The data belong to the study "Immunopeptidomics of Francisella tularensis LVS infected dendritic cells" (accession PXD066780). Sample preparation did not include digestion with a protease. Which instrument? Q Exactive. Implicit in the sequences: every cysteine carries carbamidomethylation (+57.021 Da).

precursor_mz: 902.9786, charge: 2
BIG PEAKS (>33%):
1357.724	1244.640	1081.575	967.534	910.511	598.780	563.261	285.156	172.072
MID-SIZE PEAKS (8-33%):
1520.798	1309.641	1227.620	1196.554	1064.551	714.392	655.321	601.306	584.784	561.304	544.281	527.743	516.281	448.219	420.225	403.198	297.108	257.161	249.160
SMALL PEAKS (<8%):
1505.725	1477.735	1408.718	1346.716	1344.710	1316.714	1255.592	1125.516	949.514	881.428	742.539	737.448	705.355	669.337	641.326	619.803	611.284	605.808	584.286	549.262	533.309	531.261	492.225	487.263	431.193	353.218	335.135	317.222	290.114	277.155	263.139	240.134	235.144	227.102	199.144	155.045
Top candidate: GNIYIYNGPVLGGTRGPG
Chance of being right: 0.90
Chemical formula: C81H125N23O24 | Calculated monoisotopic mass: 1803.9268 Da | Precursor error: +8.8 ppm | Matched intensity: 64% | Bond coverage: 11 of 17 | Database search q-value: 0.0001 | Protein match: Tumor necrosis factor receptor superfamily member 3 (Ltbr, P50284) | Position in protein: 351-368 | Precursor neutral mass: 1803.943 Da | Residues the ladder does not order: G1-N2, P9-V10, T14-G18
Explained peaks: 155.045 (b2-NH3), 172.072 (b2), 249.160 (internal IY-CO), 257.161 (a3), 277.155 (internal IY), 285.156 (b3), 335.135 (internal YNG), 420.225 (a4), 431.193 (b4-NH3), 448.219 (b4), 487.263 (y5), 533.309 (a5), 544.281 (y6), 561.304 (b5), 584.286 (y7-NH3), 601.306 (y7), 714.392 (y8), 910.511 (y10), 949.514 (y11-H2O), 967.534 (y11), 1064.551 (y12-NH3), 1081.575 (y12), 1227.620 (y13-NH3), 1244.640 (y13), 1357.724 (y14), 1520.798 (y15)